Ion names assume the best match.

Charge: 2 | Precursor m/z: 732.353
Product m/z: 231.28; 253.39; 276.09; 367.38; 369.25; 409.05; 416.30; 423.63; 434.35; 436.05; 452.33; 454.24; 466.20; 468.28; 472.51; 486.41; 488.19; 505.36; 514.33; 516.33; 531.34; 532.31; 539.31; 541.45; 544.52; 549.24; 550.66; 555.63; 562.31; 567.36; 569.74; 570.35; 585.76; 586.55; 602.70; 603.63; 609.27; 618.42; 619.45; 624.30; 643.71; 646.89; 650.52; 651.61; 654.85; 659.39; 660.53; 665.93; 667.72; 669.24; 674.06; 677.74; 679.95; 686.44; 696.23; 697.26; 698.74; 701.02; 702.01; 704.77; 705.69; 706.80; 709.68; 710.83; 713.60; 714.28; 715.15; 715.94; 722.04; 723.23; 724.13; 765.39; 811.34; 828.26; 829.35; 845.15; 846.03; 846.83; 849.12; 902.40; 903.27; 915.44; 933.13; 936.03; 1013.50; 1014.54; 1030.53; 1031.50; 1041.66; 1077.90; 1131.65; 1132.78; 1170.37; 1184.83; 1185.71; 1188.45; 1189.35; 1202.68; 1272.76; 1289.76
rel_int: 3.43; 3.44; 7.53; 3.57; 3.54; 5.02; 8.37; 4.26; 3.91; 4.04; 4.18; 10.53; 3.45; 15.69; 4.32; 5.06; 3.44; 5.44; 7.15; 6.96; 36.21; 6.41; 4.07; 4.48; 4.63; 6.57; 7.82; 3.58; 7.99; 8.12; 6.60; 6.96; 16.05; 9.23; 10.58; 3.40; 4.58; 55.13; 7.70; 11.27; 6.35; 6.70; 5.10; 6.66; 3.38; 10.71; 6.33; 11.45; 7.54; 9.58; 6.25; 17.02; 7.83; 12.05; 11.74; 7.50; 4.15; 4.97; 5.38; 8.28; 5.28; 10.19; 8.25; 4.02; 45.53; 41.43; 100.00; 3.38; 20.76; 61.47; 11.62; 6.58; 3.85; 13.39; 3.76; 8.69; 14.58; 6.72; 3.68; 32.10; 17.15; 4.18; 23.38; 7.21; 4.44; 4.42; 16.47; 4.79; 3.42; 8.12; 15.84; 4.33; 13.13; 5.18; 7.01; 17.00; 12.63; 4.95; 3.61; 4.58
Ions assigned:
m/z 531.34: y5
m/z 618.42: y6 +S
m/z 902.40: y9 +GLN
m/z 1188.45: y12 +GTQ
m/z 276.09: b2 +[+57.0215]-SM
m/z 562.31: b5 +GTQ
m/z 1202.68: b12
m/z 1289.76: b13 +S
m/z 514.33: y5-NH3
m/z 714.28: b7-H2O
m/z 915.44: b9-H2O
m/z 416.30: b4-H2O or y4-H2O
m/z 828.26: b8-H2O or y8-NH3
m/z 1030.53: y10 or b10
m/z 1131.65: y11 or b11
m/z 723.23: precursor-H2O++
m/z 532.31: y5 iso1
m/z 903.27: y9 iso1
m/z 1189.35: y12 iso1
Call: [+57.0215]-SMGTQGLNSPTASR 85%
PTMs: carbamidomethylation on the N-terminus
Elemental formula: C57H98N20O23S
Intensity explained: 34%
Bonds covered: 6 of 13
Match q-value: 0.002
Stretches of unproven order: S1-M2, G3-Q5, G6-N8, P10-A12

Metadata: The specimen is from Serendipita vermifera MAFF 305830. Digestion enzyme: trypsin. Fragment tolerance: 0.5 m/z.